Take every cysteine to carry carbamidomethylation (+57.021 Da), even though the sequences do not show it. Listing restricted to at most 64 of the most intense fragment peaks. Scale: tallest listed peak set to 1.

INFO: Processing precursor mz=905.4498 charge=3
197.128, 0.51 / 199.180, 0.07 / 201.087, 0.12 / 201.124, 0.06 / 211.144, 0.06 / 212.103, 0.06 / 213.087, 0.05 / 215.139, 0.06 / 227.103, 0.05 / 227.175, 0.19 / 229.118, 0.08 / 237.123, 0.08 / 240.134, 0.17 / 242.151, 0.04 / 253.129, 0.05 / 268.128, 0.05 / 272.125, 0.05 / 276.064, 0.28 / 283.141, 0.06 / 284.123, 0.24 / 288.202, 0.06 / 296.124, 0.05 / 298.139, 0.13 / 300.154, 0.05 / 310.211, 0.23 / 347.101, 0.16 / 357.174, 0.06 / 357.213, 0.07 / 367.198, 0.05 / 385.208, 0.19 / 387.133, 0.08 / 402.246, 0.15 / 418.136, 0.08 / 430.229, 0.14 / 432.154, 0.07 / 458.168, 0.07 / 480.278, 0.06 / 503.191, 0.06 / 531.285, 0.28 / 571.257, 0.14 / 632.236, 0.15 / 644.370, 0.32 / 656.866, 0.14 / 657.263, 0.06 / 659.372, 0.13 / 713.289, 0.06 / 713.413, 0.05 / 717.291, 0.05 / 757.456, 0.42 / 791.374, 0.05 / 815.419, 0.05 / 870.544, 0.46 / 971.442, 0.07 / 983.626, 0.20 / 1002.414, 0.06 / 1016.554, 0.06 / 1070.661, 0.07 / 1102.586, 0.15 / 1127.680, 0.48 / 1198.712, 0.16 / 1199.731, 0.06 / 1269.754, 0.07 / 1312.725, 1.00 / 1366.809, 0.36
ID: DCVGAEVEAACADPAAGSIILLENLR (0.90)
Modifications: only the fixed ones; Chemical formula: C113H188N32O41S2; Theoretical neutral mass: 2713.3051 Da; Explained intensity: 55%; Backbone bonds with an ion: 17 of 25; Stretches of unproven order: D1-C2, V3-G4, V7-A10, C11-D13, L25-R26
Labelled peaks: 199.180 (int. II-28); 201.087 (int. AE); 201.124 (int. SI); 213.087 (int. DP); 227.175 (int. II); 229.118 (int. EV); 240.134 (int. PAA); 272.125 (int. EAA); 276.064 (b_2); 284.123 (int. ADP); 288.202 (y_2); 300.154 (int. AEV); 347.101 (int. CAD); 357.174 (int. LEN); 402.246 (y_3); 418.136 (int. ACAD); 432.154 (b_4); 503.191 (b_5); 531.285 (y_4); 632.236 (b_6); 644.370 (y_5); 713.289 (b_7-18); 757.456 (y_6); 870.544 (y_7); 983.626 (y_8); 1002.414 (b_10); 1070.661 (y_9); 1127.680 (y_10); 1198.712 (y_11); 1269.754 (y_12); 1366.809 (y_13)

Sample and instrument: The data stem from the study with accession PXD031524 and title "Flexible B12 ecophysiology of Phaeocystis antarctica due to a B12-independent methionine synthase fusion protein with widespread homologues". Sample source (organism): Phaeocystis antarctica. Digest: trypsin. MS instrument: Q Exactive.